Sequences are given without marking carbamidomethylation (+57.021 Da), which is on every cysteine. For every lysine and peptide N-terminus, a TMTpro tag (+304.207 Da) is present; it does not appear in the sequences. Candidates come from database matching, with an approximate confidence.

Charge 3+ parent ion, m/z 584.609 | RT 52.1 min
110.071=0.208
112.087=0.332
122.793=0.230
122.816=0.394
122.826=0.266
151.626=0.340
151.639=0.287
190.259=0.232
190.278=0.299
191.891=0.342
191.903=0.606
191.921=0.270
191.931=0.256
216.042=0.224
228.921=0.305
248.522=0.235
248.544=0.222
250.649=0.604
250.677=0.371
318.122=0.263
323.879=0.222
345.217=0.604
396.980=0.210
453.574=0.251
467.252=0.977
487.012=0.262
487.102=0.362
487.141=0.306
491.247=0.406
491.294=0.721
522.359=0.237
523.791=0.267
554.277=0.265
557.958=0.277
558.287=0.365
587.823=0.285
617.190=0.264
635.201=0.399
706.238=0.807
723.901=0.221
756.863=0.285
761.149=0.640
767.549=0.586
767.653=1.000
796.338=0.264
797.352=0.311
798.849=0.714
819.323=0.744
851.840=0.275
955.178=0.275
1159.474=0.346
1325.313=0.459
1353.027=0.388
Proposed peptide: RLDEDLAGY(ph)CR, probability 99%
PTMs: phosphorylation on Y9; Monoisotopic mass: 1750.8034 Da; Intensity explained: 25%; Cleavages seen: 5 of 10; Source protein: 2',3'-cyclic-nucleotide 3'-phosphodiesterase (Cnp, P16330); Location: 102-112; Taxon: Mus musculus; Neutral mass: 1750.805 Da
Peaks accounted for: 635.201 y4 | 706.238 y5 | 819.323 y6 | 345.217 b3 2+ | 467.252 b5 2+ | 523.791 b6 2+ | 587.823 b8 2+ | 318.122 y2-NH3 | 617.190 y4-H2O | 112.087 imm(R-NH3) | 216.042 imm(Y(ph))

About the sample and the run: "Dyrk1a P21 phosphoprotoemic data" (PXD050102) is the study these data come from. Taxon: Mus musculus. Conditions of this sample: material: whole brain; time: postnatal day 21; extract: phosphopeptide immunoaffinity enrichment. Digestion was done with trypsin. The instrument was Orbitrap Fusion, and the fragmentation method was HCD.